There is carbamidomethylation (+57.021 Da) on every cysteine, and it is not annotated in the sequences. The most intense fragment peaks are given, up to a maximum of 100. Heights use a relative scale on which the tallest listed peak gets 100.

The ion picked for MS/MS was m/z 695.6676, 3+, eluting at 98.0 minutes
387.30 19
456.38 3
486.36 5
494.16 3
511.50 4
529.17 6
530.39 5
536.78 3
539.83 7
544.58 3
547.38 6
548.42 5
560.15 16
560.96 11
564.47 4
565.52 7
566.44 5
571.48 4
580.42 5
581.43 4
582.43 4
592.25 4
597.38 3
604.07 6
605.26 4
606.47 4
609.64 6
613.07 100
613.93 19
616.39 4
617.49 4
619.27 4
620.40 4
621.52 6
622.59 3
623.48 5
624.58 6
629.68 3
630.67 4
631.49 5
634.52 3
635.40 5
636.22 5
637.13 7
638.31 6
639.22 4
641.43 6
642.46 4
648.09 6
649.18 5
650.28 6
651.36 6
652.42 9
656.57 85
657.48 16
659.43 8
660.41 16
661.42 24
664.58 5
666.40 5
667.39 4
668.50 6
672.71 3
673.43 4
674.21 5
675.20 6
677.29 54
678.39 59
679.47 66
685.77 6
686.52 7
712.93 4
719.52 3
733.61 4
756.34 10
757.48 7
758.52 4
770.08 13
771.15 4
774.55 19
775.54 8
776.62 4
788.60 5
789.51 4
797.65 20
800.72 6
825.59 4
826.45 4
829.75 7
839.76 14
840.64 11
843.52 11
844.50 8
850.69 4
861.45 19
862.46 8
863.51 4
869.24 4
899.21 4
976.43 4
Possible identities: no reliable match

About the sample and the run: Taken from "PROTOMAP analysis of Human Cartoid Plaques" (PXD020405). The specimen is from Homo sapiens. Protease: trypsin. Fragmentation = CID. Fragments were measured at unit resolution, so match them within 0.5 m/z.